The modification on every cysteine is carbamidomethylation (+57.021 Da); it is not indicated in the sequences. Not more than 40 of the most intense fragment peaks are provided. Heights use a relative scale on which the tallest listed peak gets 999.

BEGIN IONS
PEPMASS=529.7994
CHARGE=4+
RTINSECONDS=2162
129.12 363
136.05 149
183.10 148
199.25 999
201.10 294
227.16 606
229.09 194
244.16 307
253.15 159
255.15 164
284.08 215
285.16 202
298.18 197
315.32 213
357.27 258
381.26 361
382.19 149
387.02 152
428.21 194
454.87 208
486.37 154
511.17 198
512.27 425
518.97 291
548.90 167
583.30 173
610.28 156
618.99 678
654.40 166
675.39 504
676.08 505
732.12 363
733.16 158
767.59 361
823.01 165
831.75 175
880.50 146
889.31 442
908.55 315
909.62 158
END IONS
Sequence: LLLDQALLAEKGNLENPHK
How sure: high
Elemental formula: C94H158N26O29
Share of listed intensity explained: 62%
Observed mass: 2115.168 Da
Explained peaks: y2 at 284.08, y3 at 381.26, y8 at 908.55, y8^2+ at 454.87, y9^2+ at 518.97, y11^2+ at 618.99, y12^2+ at 675.39, y13^2+ at 732.12, y14^3+ at 512.27, y15^2+ at 831.75, y16^2+ at 889.31, b2 at 227.16, b6 at 654.40, b8 at 880.50, y1-H2O at 129.12, a2 at 199.25, b5 or y10^2+ at 583.30, y14^2+ or b7 at 767.59, y8 M+1 at 909.62

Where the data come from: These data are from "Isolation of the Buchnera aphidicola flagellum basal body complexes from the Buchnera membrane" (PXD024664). The sample is from Buchnera aphidicola str. APS (Acyrthosiphon pisum). Sample conditions: strain: APS (symbiont of Acyrthosiphon pisum); material: Buchnera cells isolated from pea aphids; host: Acyrthosiphon pisum line LSR1, 4th instar. Enzyme: trypsin. Spectrometer: Orbitrap Fusion. Expect fragment mass errors of up to 0.5 m/z.